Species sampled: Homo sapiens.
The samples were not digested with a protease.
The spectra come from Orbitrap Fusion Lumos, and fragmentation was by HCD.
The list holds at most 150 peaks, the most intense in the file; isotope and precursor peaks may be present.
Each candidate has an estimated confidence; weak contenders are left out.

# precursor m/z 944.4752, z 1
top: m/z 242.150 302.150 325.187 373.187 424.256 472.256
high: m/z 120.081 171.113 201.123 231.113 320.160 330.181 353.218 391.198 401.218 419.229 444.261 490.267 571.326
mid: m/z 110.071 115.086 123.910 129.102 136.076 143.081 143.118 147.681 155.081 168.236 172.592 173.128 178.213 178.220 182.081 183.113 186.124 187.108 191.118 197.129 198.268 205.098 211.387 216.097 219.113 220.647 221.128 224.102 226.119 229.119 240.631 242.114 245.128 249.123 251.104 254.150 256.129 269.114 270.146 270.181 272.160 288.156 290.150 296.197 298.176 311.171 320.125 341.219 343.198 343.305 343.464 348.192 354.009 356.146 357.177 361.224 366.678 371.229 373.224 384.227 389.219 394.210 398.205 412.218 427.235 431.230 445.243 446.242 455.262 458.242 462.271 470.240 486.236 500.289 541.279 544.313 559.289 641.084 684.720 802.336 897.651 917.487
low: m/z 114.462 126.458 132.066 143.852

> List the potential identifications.
VAAFTVSSY
Est. probability: 0.99
Other contenders: nothing close

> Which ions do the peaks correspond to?
* 120.08 = imm F
* 136.08 = imm Y
* 143.12 = a2
* 171.11 = b2
* 182.08 = y1
* 242.15 = b3
* 251.10 = y2-H2O
* 269.11 = y2
* 270.15 = int(TVS-H2O)
* 288.16 = int(TVS)
* 290.15 = int(AAF)
* 302.15 = int(AFT-H2O)
* 320.16 = int(AFT)
* 330.18 = int(FTV-H2O)
* 348.19 = int(FTV)
* 356.15 = y3
* 361.22 = a4
* 389.22 = b4
* 391.20 = int(AAFT)
* 419.23 = int(AFTV)
* 462.27 = a5
* 472.26 = b5-H2O
* 490.27 = b5
* 571.33 = b6-H2O